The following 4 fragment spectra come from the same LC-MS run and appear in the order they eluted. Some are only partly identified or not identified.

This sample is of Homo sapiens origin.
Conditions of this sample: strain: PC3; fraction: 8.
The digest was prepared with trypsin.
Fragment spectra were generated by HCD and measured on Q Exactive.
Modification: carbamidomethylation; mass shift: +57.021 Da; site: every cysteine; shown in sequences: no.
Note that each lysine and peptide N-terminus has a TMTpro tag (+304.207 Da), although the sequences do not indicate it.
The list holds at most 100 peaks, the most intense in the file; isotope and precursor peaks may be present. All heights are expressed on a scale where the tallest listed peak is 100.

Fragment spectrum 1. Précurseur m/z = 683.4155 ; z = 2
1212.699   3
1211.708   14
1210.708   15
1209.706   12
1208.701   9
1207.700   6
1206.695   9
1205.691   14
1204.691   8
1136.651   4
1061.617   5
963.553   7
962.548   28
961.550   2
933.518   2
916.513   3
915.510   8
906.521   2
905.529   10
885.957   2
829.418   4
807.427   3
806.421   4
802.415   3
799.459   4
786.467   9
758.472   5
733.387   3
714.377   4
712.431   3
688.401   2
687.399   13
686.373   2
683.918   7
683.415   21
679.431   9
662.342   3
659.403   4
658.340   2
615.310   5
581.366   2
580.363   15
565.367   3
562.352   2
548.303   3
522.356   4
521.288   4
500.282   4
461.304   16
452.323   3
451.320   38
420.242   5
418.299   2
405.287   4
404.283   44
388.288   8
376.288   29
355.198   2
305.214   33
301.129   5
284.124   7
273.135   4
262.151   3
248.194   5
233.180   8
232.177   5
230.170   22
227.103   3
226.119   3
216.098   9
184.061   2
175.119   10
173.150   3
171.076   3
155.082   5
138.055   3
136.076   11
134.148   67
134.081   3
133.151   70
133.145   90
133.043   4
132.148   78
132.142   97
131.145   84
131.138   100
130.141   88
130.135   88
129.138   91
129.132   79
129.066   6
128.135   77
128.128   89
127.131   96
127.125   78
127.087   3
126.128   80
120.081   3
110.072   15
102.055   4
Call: VGPEVEK (0.95)
Fragment matches: imm E 102.06, reporter ion 126.13, reporter ion 127.13, reporter ion 127.13, reporter ion 128.13, reporter ion 128.14, reporter ion 129.13, reporter ion 129.14, reporter ion 130.14, reporter ion 130.14, reporter ion 131.14, reporter ion 131.15, reporter ion 132.14, reporter ion 132.15, reporter ion 133.15, reporter ion 133.15, reporter ion 134.15, int. GPE 284.12, cleaved tag 305.21, a1 376.29, b1 404.28, b1 iso1 405.29, y1 451.32, y1 iso1 452.32, b2 461.30, y2-H2O 562.35, y2 580.36, y2 iso1 581.37, a4 659.40, y3 679.43, p++ 683.42, p++ iso1 683.92, b4 687.40, b4 iso1 688.40, a5 758.47, b5 786.47, y5 905.53, b6 915.51, b6 iso1 916.51, y6 962.55, y6 iso1 963.55

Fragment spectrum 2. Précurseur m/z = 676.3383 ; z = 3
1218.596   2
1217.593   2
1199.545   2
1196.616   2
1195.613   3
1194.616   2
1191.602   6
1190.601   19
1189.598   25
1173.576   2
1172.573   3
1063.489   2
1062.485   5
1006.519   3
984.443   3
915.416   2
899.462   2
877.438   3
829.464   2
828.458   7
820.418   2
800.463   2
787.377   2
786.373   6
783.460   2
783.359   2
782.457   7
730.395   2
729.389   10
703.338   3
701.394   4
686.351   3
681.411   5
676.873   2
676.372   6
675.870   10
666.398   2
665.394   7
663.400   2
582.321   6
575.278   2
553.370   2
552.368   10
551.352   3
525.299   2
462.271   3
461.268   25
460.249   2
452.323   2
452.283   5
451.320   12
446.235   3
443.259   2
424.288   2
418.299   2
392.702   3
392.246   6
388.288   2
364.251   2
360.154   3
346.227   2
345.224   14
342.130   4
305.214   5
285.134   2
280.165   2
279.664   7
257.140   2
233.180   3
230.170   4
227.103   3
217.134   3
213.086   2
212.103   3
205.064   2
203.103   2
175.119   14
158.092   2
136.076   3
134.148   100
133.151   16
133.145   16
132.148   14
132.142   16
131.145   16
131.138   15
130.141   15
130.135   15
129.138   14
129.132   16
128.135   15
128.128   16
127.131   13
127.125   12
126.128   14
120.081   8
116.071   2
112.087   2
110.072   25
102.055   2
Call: GYGFVHFET[Dehydrated]QEAAER (0.90)
Fragment matches: imm E 102.06, imm H 110.07, imm R-NH3 112.09, imm F 120.08, reporter ion 126.13, reporter ion 127.13, reporter ion 127.13, reporter ion 128.13, reporter ion 128.14, reporter ion 129.13, reporter ion 129.14, reporter ion 130.14, reporter ion 130.14, reporter ion 131.14, reporter ion 131.15, reporter ion 132.14, reporter ion 132.15, reporter ion 133.15, reporter ion 133.15, reporter ion 134.15, imm Y 136.08, y1-NH3 158.09, y1 175.12, cleaved tag 305.21, int. FET[Dehydrated] 360.15, y4 446.24, b2 525.30, y5 575.28, b3 582.32, a4 701.39, y6 703.34, b4 729.39, b4 iso1 730.40, y7 786.37, y7 iso1 787.38, a5 800.46, b5 828.46, b5 iso1 829.46, y8 915.42, y9 1062.49, y9 iso1 1063.49, y10 1199.55

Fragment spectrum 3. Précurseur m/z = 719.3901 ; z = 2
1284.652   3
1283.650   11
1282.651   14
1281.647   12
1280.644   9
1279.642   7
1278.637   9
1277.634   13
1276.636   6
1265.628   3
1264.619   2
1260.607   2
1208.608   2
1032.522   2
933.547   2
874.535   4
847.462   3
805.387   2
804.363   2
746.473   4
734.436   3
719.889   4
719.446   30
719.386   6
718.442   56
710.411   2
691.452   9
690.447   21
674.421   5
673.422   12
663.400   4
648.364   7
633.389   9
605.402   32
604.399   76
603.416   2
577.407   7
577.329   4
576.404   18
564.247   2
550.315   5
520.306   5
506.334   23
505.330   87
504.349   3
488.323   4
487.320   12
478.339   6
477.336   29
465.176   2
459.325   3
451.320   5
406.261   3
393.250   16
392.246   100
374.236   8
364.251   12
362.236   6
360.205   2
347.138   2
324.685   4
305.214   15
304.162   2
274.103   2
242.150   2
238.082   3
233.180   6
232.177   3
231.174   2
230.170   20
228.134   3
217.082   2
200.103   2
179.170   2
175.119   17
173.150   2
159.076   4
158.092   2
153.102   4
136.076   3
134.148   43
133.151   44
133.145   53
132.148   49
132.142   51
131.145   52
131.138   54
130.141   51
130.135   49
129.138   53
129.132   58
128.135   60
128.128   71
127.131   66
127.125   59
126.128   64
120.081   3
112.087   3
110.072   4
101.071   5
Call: TNLLQ[Deamidated]VCER (0.25) / something unlisted (0.75)
Fragment matches: imm R-NH3 112.09, reporter ion 126.13, reporter ion 127.13, reporter ion 127.13, reporter ion 128.13, reporter ion 128.14, reporter ion 129.13, reporter ion 129.14, reporter ion 130.14, reporter ion 130.14, reporter ion 131.14, reporter ion 131.15, reporter ion 132.14, reporter ion 132.15, reporter ion 133.15, reporter ion 133.15, reporter ion 134.15, y1-NH3 158.09, y1 175.12, y2 304.16, cleaved tag 305.21, b1 406.26, b2 520.31, b3 633.39, p++ 719.39, p++ iso1 719.89, b4 746.47, y6 805.39, y8 1032.52

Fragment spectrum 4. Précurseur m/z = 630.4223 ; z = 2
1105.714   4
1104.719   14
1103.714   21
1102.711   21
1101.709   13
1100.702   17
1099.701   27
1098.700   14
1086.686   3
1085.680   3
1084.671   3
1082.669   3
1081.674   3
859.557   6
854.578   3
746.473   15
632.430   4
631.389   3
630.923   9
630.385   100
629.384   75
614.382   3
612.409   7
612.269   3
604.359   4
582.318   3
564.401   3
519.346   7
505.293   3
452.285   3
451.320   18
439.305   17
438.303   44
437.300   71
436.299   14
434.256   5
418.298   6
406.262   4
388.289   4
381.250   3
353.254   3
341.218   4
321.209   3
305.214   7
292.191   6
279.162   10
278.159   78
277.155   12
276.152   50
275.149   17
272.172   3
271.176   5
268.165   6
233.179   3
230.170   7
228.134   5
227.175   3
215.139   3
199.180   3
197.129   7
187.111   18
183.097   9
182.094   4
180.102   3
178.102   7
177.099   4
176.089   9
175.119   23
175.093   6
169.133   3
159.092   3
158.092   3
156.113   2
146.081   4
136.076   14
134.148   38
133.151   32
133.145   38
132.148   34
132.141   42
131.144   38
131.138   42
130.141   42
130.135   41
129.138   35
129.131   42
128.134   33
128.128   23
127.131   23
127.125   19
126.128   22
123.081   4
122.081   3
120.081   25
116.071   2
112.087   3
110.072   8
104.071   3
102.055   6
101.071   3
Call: TLLNLLLR (0.90)
Fragment matches: imm R-NH3 112.09, reporter ion 126.13, reporter ion 127.13, reporter ion 127.13, reporter ion 128.13, reporter ion 128.13, reporter ion 129.13, reporter ion 129.14, reporter ion 130.14, reporter ion 130.14, reporter ion 131.14, reporter ion 131.14, reporter ion 132.14, reporter ion 132.15, reporter ion 133.15, reporter ion 133.15, reporter ion 134.15, y1-NH3 158.09, y1 175.12, y2-NH3 271.18, cleaved tag 305.21, b1 406.26, b2 519.35, b3 632.43, b4 746.47, y7 854.58, b5 859.56